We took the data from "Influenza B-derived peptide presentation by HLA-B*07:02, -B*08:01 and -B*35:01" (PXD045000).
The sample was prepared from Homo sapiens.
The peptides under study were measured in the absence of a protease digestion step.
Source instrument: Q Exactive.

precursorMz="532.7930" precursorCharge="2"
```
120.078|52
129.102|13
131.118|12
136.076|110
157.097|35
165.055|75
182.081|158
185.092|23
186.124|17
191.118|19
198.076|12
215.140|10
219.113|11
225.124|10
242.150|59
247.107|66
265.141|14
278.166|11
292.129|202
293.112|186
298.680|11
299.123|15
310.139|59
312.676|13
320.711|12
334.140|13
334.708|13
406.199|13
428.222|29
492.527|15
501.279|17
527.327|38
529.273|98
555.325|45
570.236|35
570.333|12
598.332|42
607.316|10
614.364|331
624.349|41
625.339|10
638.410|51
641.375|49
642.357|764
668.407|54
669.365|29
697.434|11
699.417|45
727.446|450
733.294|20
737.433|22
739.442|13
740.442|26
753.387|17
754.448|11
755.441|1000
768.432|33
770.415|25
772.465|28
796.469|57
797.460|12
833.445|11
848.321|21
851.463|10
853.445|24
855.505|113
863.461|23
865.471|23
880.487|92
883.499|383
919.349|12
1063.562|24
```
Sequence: SPSRTIIQY (0.99)
PTMs: none | Elemental formula: C47H77N13O15 | Theoretical neutral mass: 1063.5662 Da | Precursor error: +4.9 ppm | Bond coverage: 6 of 8 | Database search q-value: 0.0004 | Source protein: Methylenetetrahydrofolate reductase (NADPH) (MTHFR, P42898) | Position in protein: 603-611 | Measured neutral mass: 1063.571 Da | Order not shown by the fragments: S1-P2, S3-R4
Ions assigned: 136.076 imm. Y, 157.097 a2, 182.081 y1, 185.092 b2, 215.140 int TI, 242.150 int IQ, 265.141 b5++, 292.129 y2-H2O, 293.112 y2-NH3, 310.139 y2, 312.676 b6-H2O++, 406.199 y3-NH3, 428.222 b4, 501.279 a5, 529.273 b5, 555.325 int PSRTI, 614.364 a6, 624.349 b6-H2O, 642.357 b6, 668.407 int PSRTII, 727.446 a7, 737.433 b7-H2O, 755.441 b7, 855.505 a8, 863.461 y7-NH3, 880.487 y7, 883.499 b8